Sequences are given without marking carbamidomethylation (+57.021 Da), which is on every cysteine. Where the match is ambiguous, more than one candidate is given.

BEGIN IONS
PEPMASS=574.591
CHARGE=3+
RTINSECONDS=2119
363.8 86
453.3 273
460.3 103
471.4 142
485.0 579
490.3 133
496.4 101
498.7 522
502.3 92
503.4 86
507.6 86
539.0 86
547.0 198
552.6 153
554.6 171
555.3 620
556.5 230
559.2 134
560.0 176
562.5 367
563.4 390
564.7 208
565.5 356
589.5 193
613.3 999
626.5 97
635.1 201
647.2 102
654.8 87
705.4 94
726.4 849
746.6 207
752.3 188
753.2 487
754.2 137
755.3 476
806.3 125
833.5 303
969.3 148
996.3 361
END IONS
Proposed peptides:
1. VLGGSSAM[Oxidation]NYLCYDR [high]
PTMs: oxidation on M8 | Elemental formula: C72H112N20O25S2 | Bonds covered: 7 of 14 | Measured neutral mass: 1720.751 Da | Residues the ladder does not order: V1-L2, G3-S5, S6-M8, Y13-R15
What each peak is: 613.3 (y4) | 726.4 (y5) | 555.3 (b11++) | 498.7 (b10++) | 755.3 (y13++) | 996.3 (b10) | 833.5 (b9) | 453.3 (y3) | 626.5 (b12-H2O++) | 502.3 (y7++) | 654.8 (y10++) | 363.8 (y5++)

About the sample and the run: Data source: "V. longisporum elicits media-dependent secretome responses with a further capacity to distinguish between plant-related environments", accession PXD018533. Species sampled: Verticillium longisporum. Sample conditions: strain: Vl43; material: culture supernatant (exoproteome); medium: simulated xylem medium; time: 4 days in test medium after 4 days pre-culture. Protease used: trypsin. Instrument = LTQ Orbitrap Velos; fragmentation = CID. Expect fragment mass errors of up to 0.5 m/z.